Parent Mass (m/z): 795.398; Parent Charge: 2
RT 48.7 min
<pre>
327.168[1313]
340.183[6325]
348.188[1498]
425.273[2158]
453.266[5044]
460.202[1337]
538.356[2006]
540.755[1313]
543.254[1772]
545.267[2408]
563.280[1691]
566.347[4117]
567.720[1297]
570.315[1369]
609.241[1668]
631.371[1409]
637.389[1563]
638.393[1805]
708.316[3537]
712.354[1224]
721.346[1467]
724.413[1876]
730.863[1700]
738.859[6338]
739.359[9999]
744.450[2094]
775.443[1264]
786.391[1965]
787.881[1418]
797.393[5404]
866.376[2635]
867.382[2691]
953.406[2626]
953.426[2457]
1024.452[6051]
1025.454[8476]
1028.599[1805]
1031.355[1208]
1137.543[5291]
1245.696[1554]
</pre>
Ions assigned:
609.24 y5
708.32 y6
866.38 y8
953.43 y9
1024.45 y10
1137.54 y11
738.86 y14^2+
340.18 b3
453.27 b4
566.35 b5
637.39 b6
724.41 b7
425.27 a4
538.36 a5
786.39 precursor-H2O^2+
739.36 y14^2+ M+1
867.38 y8 M+1
Likeliest peptide: IPELLASGTVDDMTK (99%)
Chemical formula: C68H116N16O25S; Explained intensity: 58%; Bonds covered: 8 of 14; Neutral mass: 1588.781 Da; Order taken from the database: P2-E3, G8-T9, D11-K15

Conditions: Protein digestion was performed with trypsin. Run on timsTOF Pro.